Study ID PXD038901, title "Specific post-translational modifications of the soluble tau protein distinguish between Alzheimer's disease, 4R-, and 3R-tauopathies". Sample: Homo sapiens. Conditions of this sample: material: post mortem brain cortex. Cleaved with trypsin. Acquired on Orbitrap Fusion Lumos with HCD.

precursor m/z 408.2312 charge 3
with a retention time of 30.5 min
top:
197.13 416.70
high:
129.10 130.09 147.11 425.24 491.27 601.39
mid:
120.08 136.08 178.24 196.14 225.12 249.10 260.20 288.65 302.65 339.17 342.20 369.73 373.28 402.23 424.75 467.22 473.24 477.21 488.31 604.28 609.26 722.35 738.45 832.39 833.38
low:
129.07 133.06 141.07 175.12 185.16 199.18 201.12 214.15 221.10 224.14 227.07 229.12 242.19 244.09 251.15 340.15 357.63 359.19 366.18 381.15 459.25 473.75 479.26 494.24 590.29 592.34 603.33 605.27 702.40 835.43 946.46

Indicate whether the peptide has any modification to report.
No, none.

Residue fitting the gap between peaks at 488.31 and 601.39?
The spacing of 113.08 matches leucine or isoleucine (L/I), whose residue mass is 113.08.

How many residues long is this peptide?
10 amino acid residues.

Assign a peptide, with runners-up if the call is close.
QLDQHLDLLK
Reliability: 99%

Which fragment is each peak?
129.10 → y1-H2O
130.09 → y1-NH3
147.11 → y1
201.12 → internal-LD-CO
214.15 → a2
224.14 → b2-H2O
225.12 → b2-NH3
229.12 → internal-LD
242.19 → y2-H2O
244.09 → internal-DQ
251.15 → internal-HL
260.20 → y2
302.65 → b5-H2O 2+
339.17 → b3-H2O
340.15 → b3-NH3
342.20 → internal-LDL
359.19 → b6-H2O 2+
366.18 → internal-HLD
369.73 → y6 2+
373.28 → y3
381.15 → internal-DQH
402.23 → parent-H2O 3+
416.70 → b7-H2O 2+
424.75 → y7-H2O 2+
425.24 → y7-NH3 2+
467.22 → b4-H2O
473.24 → b8-H2O 2+
479.26 → internal-HLDL
488.31 → y4
491.27 → y8 2+
494.24 → internal-LDQH
601.39 → y5
604.28 → b5-H2O
605.27 → b5-NH3
738.45 → y6
832.39 → b7-H2O
833.38 → b7-NH3
946.46 → b8-NH3

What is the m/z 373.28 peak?
For m/z 373.28, the assignment is y3: the last 3 residues (LLK), charge 1+.

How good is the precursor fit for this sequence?
Theoretical m/z 408.2312; mass error 0.0 ppm.

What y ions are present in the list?
y1, y2, y3, y4, y5, y6 and y8.